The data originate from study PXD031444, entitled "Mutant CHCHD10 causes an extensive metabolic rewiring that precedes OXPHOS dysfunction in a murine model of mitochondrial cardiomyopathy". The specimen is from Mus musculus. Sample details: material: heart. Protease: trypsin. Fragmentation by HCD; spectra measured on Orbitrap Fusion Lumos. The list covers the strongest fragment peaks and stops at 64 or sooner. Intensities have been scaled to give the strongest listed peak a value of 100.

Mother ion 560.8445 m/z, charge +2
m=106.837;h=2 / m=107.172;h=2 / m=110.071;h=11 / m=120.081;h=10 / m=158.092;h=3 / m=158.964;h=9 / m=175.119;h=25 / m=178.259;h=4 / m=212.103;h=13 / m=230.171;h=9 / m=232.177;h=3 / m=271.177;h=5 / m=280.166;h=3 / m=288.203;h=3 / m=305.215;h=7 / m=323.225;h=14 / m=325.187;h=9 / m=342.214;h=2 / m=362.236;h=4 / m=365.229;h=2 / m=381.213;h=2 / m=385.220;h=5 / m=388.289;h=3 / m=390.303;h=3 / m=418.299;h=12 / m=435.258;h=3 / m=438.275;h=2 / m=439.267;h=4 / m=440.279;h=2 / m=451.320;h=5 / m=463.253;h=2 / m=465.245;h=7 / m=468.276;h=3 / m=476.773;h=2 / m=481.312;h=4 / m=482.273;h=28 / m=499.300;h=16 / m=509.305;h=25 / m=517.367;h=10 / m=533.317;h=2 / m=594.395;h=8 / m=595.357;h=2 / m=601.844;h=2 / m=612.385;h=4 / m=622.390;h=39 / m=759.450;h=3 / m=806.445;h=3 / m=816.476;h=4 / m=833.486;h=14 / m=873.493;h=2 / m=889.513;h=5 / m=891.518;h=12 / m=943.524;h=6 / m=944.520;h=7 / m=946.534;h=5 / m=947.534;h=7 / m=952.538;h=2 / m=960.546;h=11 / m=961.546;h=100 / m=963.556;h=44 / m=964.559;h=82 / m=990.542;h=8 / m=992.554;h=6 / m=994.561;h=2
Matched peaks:
| m/z | ion |
|---|---|
| 175.119 | y1 +R |
| 288.203 | y2 +I |
| 499.300 | y4 +PN |
| 612.385 | y5 +I |
| 759.450 | y6 +F |
| 362.236 | b1 +(+304.21)-G |
| 509.305 | b2 +F |
| 622.390 | b3 +I |
| 833.486 | b5 +PN |
| 158.092 | y1-NH3 |
| 271.177 | y2-NH3 |
| 385.220 | y3-NH3 |
| 482.273 | y4-NH3 |
| 595.357 | y5-NH3 |
| 481.312 | a2 |
| 594.395 | a3 |
| 325.187 | int IPN |
| 438.275 | int IPNI |
| 120.081 | immonium F |
| 305.215 | tag ion |
ID: (+304.21)-GFIPNIR
Match probability: 99%
Alternatives: nothing close
Mods: a TMTpro tag on the N-terminus | Elemental formula: C46[13C]7H86N12[15N]2O12 | Error: +1.7 ppm | Matched intensity: 33% | Bond coverage: 5 of 6 | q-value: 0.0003 | Residues whose order the peaks leave open: P4-N5